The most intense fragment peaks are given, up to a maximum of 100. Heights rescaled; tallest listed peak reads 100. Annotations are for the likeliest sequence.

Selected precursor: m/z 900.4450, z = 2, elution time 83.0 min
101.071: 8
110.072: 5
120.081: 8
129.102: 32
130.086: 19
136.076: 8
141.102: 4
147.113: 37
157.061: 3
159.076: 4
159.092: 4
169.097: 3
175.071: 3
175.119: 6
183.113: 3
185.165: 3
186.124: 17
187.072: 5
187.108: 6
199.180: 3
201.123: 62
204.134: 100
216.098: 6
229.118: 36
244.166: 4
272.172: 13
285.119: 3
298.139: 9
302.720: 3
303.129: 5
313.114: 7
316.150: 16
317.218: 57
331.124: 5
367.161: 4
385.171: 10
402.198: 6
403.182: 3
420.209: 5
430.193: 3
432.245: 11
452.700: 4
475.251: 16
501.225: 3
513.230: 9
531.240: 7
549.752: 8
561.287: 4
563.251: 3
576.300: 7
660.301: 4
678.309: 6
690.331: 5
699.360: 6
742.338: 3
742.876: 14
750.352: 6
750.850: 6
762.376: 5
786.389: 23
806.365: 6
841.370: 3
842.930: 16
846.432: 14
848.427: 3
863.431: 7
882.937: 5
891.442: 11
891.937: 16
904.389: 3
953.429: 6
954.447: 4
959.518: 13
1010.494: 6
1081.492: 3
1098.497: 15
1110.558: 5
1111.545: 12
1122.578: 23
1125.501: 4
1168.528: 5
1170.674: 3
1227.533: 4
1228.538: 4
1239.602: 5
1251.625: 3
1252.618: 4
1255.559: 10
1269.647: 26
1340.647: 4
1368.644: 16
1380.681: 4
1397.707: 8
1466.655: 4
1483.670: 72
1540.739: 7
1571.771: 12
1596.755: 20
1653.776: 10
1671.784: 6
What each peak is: 147.113 (y(1) +K), 204.134 (y(2) +G), 317.218 (y(3) +I), 432.245 (y(4) +D), 561.287 (y(5) +E), 690.331 (y(6) +E), 846.432 (y(7) +R), 959.518 (y(8) +L), 1122.578 (y(9) +Y), 1269.647 (y(10) +F), 1397.707 (y(11) +Q), 699.360 (y(11)++), 742.876 (y(12)++ +S), 1571.771 (y(13) +S), 786.389 (y(13)++), 842.930 (y(14)++ +L), 229.118 (b(2) +DL), 316.150 (b(3) +S), 403.182 (b(4) +S), 531.240 (b(5) +Q), 678.309 (b(6) +F), 841.370 (b(7) +Y), 1110.558 (b(9) +LR), 1239.602 (b(10) +E), 1368.644 (b(11) +E), 1483.670 (b(12) +D), 742.338 (b(12)++), 1596.755 (b(13) +I), 1653.776 (b(14) +G), 129.102 (y(1)-H2O), 130.086 (y(1)-NH3), 186.124 (y(2)-H2O), 187.108 (y(2)-NH3), 1252.618 (y(10)-NH3), 1380.681 (y(11)-NH3), 298.139 (b(3)-H2O), 385.171 (b(4)-H2O), 513.230 (b(5)-H2O), 660.301 (b(6)-H2O), 1466.655 (b(12)-NH3), 201.123 (a(2)), 1340.647 (a(11)), 891.442 (precursor-H2O++), 891.937 (precursor-NH3++), 157.061 (int SS-H2O), 175.071 (int SS), 216.098 (int SQ), 285.119 (int SSQ-H2O), 303.129 (int SSQ), 101.071 (imm(Q)), 120.081 (imm(F)), 136.076 (imm(Y))
Peptide call: DLSSQFYLREEDIGK [0.99]
PTMs: none; Chemical formula: C79H122N20O28; Monoisotopic mass: 1798.8737 Da; Protein match: Ubiquitin-like modifier-activating enzyme 1 (UBA1, P22314); Position in protein: 111-125; Species: Homo sapiens

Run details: The material is from Homo sapiens. Recorded for this sample: material: saliva; clinical group: healthy; fraction: 6. Fragmented using HCD.